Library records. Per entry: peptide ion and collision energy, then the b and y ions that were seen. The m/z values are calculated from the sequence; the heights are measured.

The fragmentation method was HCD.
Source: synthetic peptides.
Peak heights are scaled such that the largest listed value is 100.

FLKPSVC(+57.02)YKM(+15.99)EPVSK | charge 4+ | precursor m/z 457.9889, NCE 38
- 147.113[36] y1
- 215.637[8] y4 2+
- 234.145[100] y2
- 261.160[10] b2
- 333.172[1] y8 3+
- 333.213[15] y3
- 375.204[2] b9 3+
- 389.255[2] b3
- 417.723[3] y7 2+
- 430.266[61] y4
- 480.900[1] y12 3+
- 486.307[2] b4
- 499.255[3] y8 2+
- 559.309[7] y5
- 573.340[9] b5
- 579.270[15] y9 2+
- 628.804[5] y10 2+
- 672.320[5] y11 2+
- 706.344[12] y6
- 720.847[10] y12 2+
- 834.439[8] y7
- 997.502[6] y8
- 1157.533[5] y9
- 1256.601[1] y10
- 1343.633[2] y11

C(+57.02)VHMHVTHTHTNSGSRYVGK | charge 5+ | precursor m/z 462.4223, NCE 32
- 147.113[100] y1
- 204.134[97] y2
- 237.138[50] y6 3+
- 260.106[25] b2
- 333.136[71] b5 2+
- 382.670[35] b6 2+
- 397.165[99] b3
- 402.539[34] y11 3+
- 427.230[63] y8 2+
- 481.908[57] y13 3+
- 484.251[36] y9 2+
- 515.590[45] y14 3+
- 528.206[42] b4
- 534.775[43] y10 2+
- 548.613[34] y15 3+
- 594.299[75] y16 3+
- 603.305[87] y11 2+
- 653.829[95] y12 2+
- 665.265[90] b5
- 722.358[44] y13 2+
- 766.421[32] y7
- 853.453[65] y8
- 865.381[28] b7
- 967.496[32] y9
- 1068.543[37] y10

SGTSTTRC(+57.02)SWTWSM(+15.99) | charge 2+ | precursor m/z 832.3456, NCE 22
- 166.053[23] y1
- 253.085[100] y2
- 439.165[55] y3
- 540.212[40] y4
- 613.267[6] b11 2+
- 691.337[10] b7
- 706.307[10] b12 2+
- 709.795[6] y11 2+
- 726.292[9] y5
- 749.823[21] b13 2+
- 851.368[7] b8
- 938.400[11] b9
- 973.354[5] y7
- 1124.479[54] b10
- 1129.455[5] y8
- 1225.527[53] b11
- 1230.503[5] y9
- 1411.606[61] b12
- 1418.583[1] y11
- 1498.638[14] b13

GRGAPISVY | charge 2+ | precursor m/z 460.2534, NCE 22
- 182.081[76] y1
- 220.124[1] b5 2+
- 276.666[1] b6 2+
- 281.150[21] y2
- 320.182[9] b7 2+
- 342.188[2] b4
- 368.182[4] y3
- 369.716[20] b8 2+
- 439.241[1] b5
- 552.325[23] b6
- 578.318[3] y5
- 639.357[74] b7
- 738.426[100] b8

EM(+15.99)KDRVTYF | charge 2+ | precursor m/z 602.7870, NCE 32
- 166.086[79] y1
- 277.085[13] b2
- 329.150[71] y2
- 388.192[3] b6 2+
- 438.716[11] b7 2+
- 464.748[17] y7 2+
- 520.247[18] b8 2+
- 529.266[3] y4
- 538.266[17] y8 2+
- 676.308[9] b5
- 685.367[28] y5
- 775.377[11] b6
- 800.394[67] y6
- 876.424[25] b7
- 928.489[100] y7
- 1039.488[14] b8

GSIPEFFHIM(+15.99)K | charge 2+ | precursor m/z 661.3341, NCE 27
- 145.061[1] b2
- 147.113[2] y1
- 258.145[2] b3
- 294.148[3] y2
- 346.183[1] y5 2+
- 355.198[1] b4
- 407.232[2] y3
- 419.718[1] y6 2+
- 484.239[1] y7 2+
- 484.240[1] b5
- 514.764[1] b9 2+
- 532.765[100] y8 2+
- 544.291[4] y4
- 589.307[5] y9 2+
- 631.309[1] b6
- 632.823[1] y10 2+
- 691.360[3] y5
- 778.377[1] b7
- 838.428[6] y6
- 915.436[1] b8
- 967.471[3] y7
- 1028.520[1] b9
- 1064.523[26] y8
- 1175.555[1] b10
- 1177.607[1] y9

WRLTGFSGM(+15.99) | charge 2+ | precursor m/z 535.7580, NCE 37
- 166.053[100] y1
- 223.075[58] y2
- 310.107[17] y3
- 343.188[16] b2
- 381.208[1] b6 2+
- 424.724[1] b7 2+
- 453.235[1] b8 2+
- 456.272[4] b3
- 457.175[1] y4
- 514.197[1] y5
- 557.319[7] b4
- 614.341[21] b5
- 615.244[1] y6
- 761.409[26] b6
- 848.441[15] b7
- 884.429[2] y8
- 905.463[24] b8

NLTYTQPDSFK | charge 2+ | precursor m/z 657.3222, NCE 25
- 147.113[2] y1
- 228.134[44] b2
- 294.181[2] y2
- 329.182[16] b3
- 381.213[4] y3
- 492.245[1] b4
- 493.235[2] y8 2+
- 543.759[4] y9 2+
- 593.293[37] y5
- 600.301[3] y10 2+
- 721.352[13] y6
- 822.399[35] y7
- 985.463[54] y8
- 1086.510[100] y9

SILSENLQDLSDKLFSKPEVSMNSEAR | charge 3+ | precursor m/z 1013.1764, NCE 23
- 175.119[8] y1
- 201.123[42] b2
- 246.156[18] y2
- 314.207[22] b3
- 401.239[7] b4
- 530.282[6] b5
- 560.259[16] y10 2+
- 576.274[5] y5
- 624.306[9] y11 2+
- 644.325[9] b6
- 667.822[11] y12 2+
- 722.370[3] b13 2+
- 741.356[18] y13 2+
- 757.409[11] b7
- 778.912[4] b14 2+
- 794.346[8] y7
- 797.898[7] y14 2+
- 861.946[23] y15 2+
- 885.468[5] b8
- 893.415[9] y8
- 895.962[6] b16 2+
- 919.459[6] y16 2+
- 960.010[24] b17 2+
- 962.975[17] y17 2+
- 1000.495[11] b9
- 1019.517[23] y18 2+
- 1022.457[6] y9
- 1073.057[5] b19 2+
- 1077.031[25] y19 2+
- 1113.579[11] b10
- 1119.510[100] y10
- 1141.060[36] y20 2+
- 1197.602[21] y21 2+
- 1254.624[30] y22 2+
- 1319.145[7] y23 2+
- 1334.637[7] y12
- 1362.661[40] y24 2+
- 1481.705[7] y13
- 1703.885[6] b15

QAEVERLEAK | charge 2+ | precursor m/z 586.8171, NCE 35
- 147.113[61] y1
- 200.103[29] b2
- 218.150[97] y2
- 308.692[3] y5 2+
- 329.146[16] b3
- 347.193[7] y3
- 357.182[1] b6 2+
- 373.214[2] y6 2+
- 422.748[11] y7 2+
- 460.277[8] y4
- 487.269[10] y8 2+
- 513.764[37] b9 2+
- 522.788[12] y9 2+
- 616.378[28] y5
- 713.358[6] b6
- 745.420[53] y6
- 826.442[8] b7
- 844.489[61] y7
- 955.484[50] b8
- 973.531[100] y8
- 1026.521[19] b9
- 1044.568[42] y9

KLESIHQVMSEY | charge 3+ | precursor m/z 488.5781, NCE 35
- 182.081[100] y1
- 242.186[4] b2
- 311.124[1] y2
- 354.706[6] b6 2+
- 371.229[2] b3
- 418.735[70] b7 2+
- 458.261[1] b4
- 468.269[38] b8 2+
- 533.789[7] b9 2+
- 571.345[3] b5
- 577.305[6] b10 2+
- 641.827[1] b11 2+
- 708.404[10] b6
- 836.462[4] b7
- 935.531[3] b8
- 1066.571[1] b9
- 1153.603[1] b10

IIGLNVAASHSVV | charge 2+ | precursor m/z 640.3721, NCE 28
- 118.086[4] y1
- 217.155[4] y2
- 227.175[80] b2
- 284.197[62] b3
- 304.187[1] y3
- 397.281[13] b4
- 441.246[13] y4
- 488.782[4] b10 2+
- 498.777[1] y10 2+
- 511.324[9] b5
- 527.288[1] y11 2+
- 528.278[17] y5
- 532.298[20] b11 2+
- 581.833[12] b12 2+
- 583.830[15] y12 2+
- 599.315[18] y6
- 610.392[10] b6
- 670.352[52] y7
- 681.429[3] b7
- 752.466[1] b8
- 769.420[17] y8
- 839.499[1] b9
- 883.463[44] y9
- 976.557[1] b10
- 996.547[8] y10
- 1053.569[100] y11
- 1063.589[3] b11
- 1162.658[1] b12
- 1166.653[7] y12

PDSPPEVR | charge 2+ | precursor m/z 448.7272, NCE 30
- 175.119[24] y1
- 213.087[58] b2
- 274.187[25] y2
- 299.171[32] y5 2+
- 300.119[31] b3
- 500.283[50] y4
- 597.336[76] y5
- 684.367[100] y6
- 799.394[73] y7

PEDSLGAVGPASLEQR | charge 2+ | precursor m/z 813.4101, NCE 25
- 175.119[7] y1
- 227.103[14] b2
- 303.178[8] y2
- 342.130[33] b3
- 429.162[14] b4
- 432.220[5] y3
- 542.246[18] b5
- 599.267[7] b6
- 632.336[6] y5
- 670.304[28] b7
- 703.373[3] y6
- 769.373[36] b8
- 800.426[31] y7
- 826.394[7] b9
- 857.448[100] y8
- 956.516[38] y9
- 994.484[3] b11
- 1027.553[16] y10
- 1084.575[49] y11
- 1197.659[8] y12
- 1284.691[7] y13
- 1399.718[8] y14